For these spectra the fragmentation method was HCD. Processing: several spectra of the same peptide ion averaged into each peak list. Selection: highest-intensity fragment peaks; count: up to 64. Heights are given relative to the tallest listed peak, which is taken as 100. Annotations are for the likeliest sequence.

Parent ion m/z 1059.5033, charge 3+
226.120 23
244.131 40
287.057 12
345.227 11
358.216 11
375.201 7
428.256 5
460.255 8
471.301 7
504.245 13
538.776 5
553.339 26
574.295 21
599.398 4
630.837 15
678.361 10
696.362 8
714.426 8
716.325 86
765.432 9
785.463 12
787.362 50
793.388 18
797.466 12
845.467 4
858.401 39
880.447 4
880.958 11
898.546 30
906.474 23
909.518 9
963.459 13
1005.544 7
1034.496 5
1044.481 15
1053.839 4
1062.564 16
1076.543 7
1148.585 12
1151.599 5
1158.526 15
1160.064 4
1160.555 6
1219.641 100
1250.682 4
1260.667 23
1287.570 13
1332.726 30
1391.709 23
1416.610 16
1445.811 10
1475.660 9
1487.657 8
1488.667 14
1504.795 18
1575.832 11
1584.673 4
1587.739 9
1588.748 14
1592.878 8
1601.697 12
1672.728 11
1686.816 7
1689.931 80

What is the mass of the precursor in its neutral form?
The neutral mass is 3175.488 Da, from (m/z − 1.00728) × 3.

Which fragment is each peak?
  358.216 int. LMI
  375.201 y_3
  504.245 y_4
  538.776 b_10++
  574.295 b_11++
  630.837 b_12++
  696.362 b_13++
  716.325 y_6
  787.362 y_7
  858.401 y_8
  880.958 b_17++
  963.459 b_9
  1044.481 y_9
  1053.839 parent-NH3+++
  1076.543 b_10
  1158.526 y_10
  1160.064 b_21++
  1160.555 b_21++ 13C
  1260.667 b_12
  1287.570 y_11
  1391.709 b_13
  1416.610 y_12
  1487.657 y_13
  1488.667 y_13 13C
  1504.795 b_14
  1575.832 b_15
  1584.673 y_14-NH3
  1588.748 parent++
  1601.697 y_14
  1672.728 y_15

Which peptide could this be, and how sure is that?
1. LGTADRYADLALMIANAEENWAAPDEAER	0.99

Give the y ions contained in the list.
y3, y4, y6, y7, y8, y9, y10, y11, y12, y13, y14 and y15.

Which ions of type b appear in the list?
b9, b10, b11, b12, b13, b14, b15, b17 and b21.